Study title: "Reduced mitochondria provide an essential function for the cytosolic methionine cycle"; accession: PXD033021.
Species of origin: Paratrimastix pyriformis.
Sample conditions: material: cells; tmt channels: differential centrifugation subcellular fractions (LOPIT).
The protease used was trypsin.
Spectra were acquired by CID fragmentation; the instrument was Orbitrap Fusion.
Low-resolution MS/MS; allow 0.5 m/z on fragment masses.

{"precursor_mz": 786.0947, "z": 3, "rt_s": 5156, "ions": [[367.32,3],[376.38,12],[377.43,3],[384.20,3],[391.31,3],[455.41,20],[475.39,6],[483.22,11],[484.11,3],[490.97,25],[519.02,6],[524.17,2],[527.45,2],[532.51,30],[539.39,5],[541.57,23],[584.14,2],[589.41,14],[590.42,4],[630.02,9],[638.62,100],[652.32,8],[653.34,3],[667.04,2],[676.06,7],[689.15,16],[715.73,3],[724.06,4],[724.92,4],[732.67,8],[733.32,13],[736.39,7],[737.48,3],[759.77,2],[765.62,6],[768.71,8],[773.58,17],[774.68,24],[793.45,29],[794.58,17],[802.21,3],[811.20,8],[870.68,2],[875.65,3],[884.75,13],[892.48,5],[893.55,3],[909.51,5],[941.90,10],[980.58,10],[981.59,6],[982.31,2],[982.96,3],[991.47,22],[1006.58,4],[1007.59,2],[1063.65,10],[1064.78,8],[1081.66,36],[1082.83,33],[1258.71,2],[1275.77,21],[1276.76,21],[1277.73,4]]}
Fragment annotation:
- 367.32: b1
- 376.38: y1
- 377.43: y1 iso1
- 391.31: b5^2
- 455.41: b6^2
- 475.39: y2
- 490.97: b7^2
- 539.39: b3
- 541.57: b8^2
- 589.41: y3
- 590.42: y3 iso1
- 638.62: y10^2
- 652.32: b4
- 653.34: b4 iso1
- 676.06: b11^2
- 689.15: y11^2
- 733.32: b12^2
- 773.58: b13-H2O^2
- 793.45: y5
- 794.58: y5 iso1
- 811.20: b14^2
- 884.75: b15^2
- 941.90: b16^2
- 980.58: b7
- 981.59: b7 iso1
- 991.47: b17^2
- 1006.58: y7
- 1007.59: y7 iso1
- 1063.65: b8-H2O
- 1064.78: b8-H2O iso1
- 1081.66: b8
- 1258.71: y10-NH3
- 1275.77: y10
- 1276.76: y10 iso1
Candidate: [TMT6plex]-HTALEQATPGDNVGFNVK[TMT6plex]
Estimated probability: 99%
Modifications: a TMT 6/10/11-plex tag on the N-terminus and a TMT 6/10/11-plex tag on K18
Molecular formula: C98[13C]8H168N26[15N]2O32
Monoisotopic mass: 2355.2589 Da
Intensity explained: 71%
Backbone bonds with an ion: 14 of 17
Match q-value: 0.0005
Neutral mass: 2355.262 Da
Order not fixed by the main ion series: T2-A3, P9-D11